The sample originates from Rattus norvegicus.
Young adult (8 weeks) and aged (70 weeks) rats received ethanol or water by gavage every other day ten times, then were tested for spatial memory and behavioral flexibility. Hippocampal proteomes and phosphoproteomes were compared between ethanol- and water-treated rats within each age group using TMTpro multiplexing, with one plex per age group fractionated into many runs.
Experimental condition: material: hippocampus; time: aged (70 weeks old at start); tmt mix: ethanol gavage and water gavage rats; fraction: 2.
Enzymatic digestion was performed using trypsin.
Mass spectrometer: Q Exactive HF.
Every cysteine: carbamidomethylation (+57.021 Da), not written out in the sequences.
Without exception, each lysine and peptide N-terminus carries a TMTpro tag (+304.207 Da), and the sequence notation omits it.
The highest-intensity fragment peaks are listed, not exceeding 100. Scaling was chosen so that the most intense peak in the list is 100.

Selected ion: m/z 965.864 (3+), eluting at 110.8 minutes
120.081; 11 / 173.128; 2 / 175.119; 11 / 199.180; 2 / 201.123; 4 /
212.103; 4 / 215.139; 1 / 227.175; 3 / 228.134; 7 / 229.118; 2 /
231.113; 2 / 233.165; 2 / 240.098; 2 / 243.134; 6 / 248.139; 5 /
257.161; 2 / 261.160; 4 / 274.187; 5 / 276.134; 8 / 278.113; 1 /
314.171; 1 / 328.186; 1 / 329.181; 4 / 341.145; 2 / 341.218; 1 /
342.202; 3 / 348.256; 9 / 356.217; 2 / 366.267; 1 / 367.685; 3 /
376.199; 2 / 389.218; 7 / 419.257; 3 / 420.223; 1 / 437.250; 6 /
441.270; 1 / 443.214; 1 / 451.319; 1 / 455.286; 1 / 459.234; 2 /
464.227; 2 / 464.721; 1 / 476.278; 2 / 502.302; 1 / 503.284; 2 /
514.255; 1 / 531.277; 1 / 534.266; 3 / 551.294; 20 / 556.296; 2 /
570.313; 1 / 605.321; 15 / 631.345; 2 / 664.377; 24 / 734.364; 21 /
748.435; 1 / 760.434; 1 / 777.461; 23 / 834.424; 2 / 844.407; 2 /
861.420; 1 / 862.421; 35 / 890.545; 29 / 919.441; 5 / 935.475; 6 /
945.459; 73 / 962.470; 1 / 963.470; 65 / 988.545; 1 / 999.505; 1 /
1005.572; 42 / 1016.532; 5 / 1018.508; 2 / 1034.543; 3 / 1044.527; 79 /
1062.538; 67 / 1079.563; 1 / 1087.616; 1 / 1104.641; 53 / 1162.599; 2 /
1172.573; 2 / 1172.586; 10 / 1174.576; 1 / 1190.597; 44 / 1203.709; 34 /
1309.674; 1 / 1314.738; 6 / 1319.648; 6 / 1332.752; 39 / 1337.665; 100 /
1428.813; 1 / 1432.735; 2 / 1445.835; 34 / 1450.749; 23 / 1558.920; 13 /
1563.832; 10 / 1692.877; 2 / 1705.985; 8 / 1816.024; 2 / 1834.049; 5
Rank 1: NGEEQTVQFLLEVVDILLNYVR (confidence 99%)
Modified residues: only the fixed ones; Calculated mass: 2894.5714 Da; Bonds covered: 21 of 21; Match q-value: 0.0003; Organism: Rattus norvegicus; Precursor neutral mass: 2894.570 Da; Residues whose order the peaks leave open: none
Fragment annotation:
F immonium: 120.081
internal-TV-CO: 173.128
y1: 175.119
internal-LL-CO: 199.180
internal-TV: 201.123
internal-LE-CO: 215.139
internal-LL: 227.175
internal-VQ: 228.134
internal-EV: 229.118
internal-FL-CO: 233.165
internal-LE: 243.134
internal-QF-CO: 248.139
y2-NH3: 257.161
internal-FL: 261.160
y2: 274.187
internal-QF: 276.134
internal-NY: 278.113
internal-VVD: 314.171
internal-EVV: 328.186
internal-QTV: 329.181
internal-LLN: 341.218
internal-LEV: 342.202
internal-LLE: 356.217
internal-QFL: 389.218
b1: 419.257
y3-NH3: 420.223
y3: 437.250
internal-LEVV: 441.270
internal-EVVD: 443.214
internal-LLEV: 455.286
b2: 476.278
internal-QFLL: 502.302
internal-FLLE: 503.284
y4-NH3: 534.266
y4: 551.294
b3: 605.321
y5: 664.377
b4: 734.364
y6-NH3: 760.434
y6: 777.461
a5: 834.424
b5-H2O: 844.407
b5: 862.421
y7: 890.545
a6: 935.475
b6-H2O: 945.459
b6: 963.470
y8-NH3: 988.545
y8: 1005.572
a7: 1034.543
b7-H2O: 1044.527
b7: 1062.538
y9-NH3: 1087.616
y9: 1104.641
a8: 1162.599
b8-H2O: 1172.586
b8: 1190.597
y10: 1203.709
a9: 1309.674
y11-H2O: 1314.738
b9-H2O: 1319.648
y11: 1332.752
b9: 1337.665
y12-NH3: 1428.813
b10-H2O: 1432.735
y12: 1445.835
b10: 1450.749
y13: 1558.920
b11: 1563.832
b12: 1692.877
y14: 1705.985
y15-H2O: 1816.024
y15: 1834.049